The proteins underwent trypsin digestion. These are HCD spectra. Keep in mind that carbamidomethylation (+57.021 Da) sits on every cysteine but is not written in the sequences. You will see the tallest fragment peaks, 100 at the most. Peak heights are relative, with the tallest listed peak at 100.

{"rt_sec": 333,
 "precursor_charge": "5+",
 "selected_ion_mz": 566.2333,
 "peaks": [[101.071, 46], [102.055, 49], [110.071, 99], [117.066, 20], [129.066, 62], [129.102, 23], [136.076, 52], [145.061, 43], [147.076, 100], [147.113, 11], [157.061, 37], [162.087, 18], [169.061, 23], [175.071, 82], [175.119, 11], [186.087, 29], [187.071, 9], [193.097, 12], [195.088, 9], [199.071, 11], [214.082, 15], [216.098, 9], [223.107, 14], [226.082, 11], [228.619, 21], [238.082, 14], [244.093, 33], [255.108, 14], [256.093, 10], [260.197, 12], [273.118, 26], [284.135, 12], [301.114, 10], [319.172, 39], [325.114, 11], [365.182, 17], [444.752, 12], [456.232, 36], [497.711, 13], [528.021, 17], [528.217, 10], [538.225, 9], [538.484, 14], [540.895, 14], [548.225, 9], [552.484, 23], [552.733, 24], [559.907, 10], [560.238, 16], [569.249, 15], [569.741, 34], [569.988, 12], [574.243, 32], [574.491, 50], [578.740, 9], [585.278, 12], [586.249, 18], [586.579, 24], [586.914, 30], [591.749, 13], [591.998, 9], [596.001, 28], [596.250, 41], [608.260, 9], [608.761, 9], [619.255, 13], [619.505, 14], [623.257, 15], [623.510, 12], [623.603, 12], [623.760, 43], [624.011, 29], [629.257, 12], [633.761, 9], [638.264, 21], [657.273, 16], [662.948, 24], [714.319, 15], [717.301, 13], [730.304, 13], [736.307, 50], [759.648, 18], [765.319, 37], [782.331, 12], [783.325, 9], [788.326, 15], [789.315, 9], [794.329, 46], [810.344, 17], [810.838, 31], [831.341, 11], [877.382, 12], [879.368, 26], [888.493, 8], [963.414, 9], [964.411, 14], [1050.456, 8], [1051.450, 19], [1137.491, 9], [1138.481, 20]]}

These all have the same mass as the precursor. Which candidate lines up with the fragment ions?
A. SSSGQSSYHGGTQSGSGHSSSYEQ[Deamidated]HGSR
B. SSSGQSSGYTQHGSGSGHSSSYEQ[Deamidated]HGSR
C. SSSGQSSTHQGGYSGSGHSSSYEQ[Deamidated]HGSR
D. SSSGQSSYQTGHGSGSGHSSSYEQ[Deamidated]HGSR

SSSGQSSGYTQHGSGSGHSSSYEQ[Deamidated]HGSR, labeled B. Compare the matched b and y ions: 17 for A, 24 for B, 17 for C and 21 for D.

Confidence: 90%
Peak assignments:
imm Q	101.071
imm E	102.055
imm H	110.071
int. SG-28	117.066
imm Y	136.076
int. SG	145.061
a2	147.076
b2-18	157.061
b2	175.071
y1	175.119
int. GQ	186.087
int. HG	195.088
int. QS	216.098
y4^2	228.619
b3-18	244.093
int. SGQ-18	255.108
int. SGQ	273.118
y5-18^2	284.135
b4-18	301.114
y3	319.172
y4	456.232
y16^3	540.895
y10^2	569.741
y5	585.278
y17^3	586.579
y17^3 isotope	586.914
b13-18^2	623.760
y18^3	629.257
y11^2	638.264
y19^3	662.948
y6	714.319
y20^3	717.301
y14-17^2	730.304
y21^3	736.307
y22^3	765.319
y15^2	782.331
y23^3	794.329
y16^2	810.838
y7	877.382
y17^2	879.368
y8	964.411
y9	1051.450
y10	1138.481